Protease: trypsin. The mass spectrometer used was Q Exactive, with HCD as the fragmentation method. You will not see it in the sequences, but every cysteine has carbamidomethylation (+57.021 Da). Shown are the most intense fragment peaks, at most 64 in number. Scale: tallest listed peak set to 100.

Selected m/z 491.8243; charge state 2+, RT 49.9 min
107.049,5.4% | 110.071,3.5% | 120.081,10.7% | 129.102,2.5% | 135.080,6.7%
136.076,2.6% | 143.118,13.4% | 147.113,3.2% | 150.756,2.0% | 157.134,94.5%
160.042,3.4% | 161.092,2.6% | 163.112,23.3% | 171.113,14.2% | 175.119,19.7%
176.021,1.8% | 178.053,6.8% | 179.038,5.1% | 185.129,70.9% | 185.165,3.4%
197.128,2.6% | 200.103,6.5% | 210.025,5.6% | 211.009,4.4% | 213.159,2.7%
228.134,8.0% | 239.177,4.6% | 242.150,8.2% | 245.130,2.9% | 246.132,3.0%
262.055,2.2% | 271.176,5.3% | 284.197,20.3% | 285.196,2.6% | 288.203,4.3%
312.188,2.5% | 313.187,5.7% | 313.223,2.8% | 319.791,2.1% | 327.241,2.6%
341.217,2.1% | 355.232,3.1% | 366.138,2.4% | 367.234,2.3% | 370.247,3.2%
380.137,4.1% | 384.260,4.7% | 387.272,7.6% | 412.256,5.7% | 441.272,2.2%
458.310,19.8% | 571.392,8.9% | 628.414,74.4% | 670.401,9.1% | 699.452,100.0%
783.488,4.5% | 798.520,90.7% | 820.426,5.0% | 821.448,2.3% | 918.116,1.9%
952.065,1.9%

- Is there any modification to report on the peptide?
  No, there is none to report.

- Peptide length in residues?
  Residue count: 10.

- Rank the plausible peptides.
  AIVAGLAVLR
Est. probability: 99%
Alternative assignments: none

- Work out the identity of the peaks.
  175.119,y1
288.203,y2
387.272,y3
458.310,y4
571.392,y5
628.414,y6
699.452,y7
798.520,y8
185.129,b2
284.197,b3
355.232,b4
412.256,b5
271.176,y2-NH3
370.247,y3-NH3
157.134,a2
327.241,a4
384.260,a5
143.118,internal-VA-CO
171.113,internal-VA
185.165,internal-IV-CO
213.159,internal-IV
228.134,internal-VAG
242.150,internal-AGL
313.187,internal-AGLA
341.217,internal-IVAG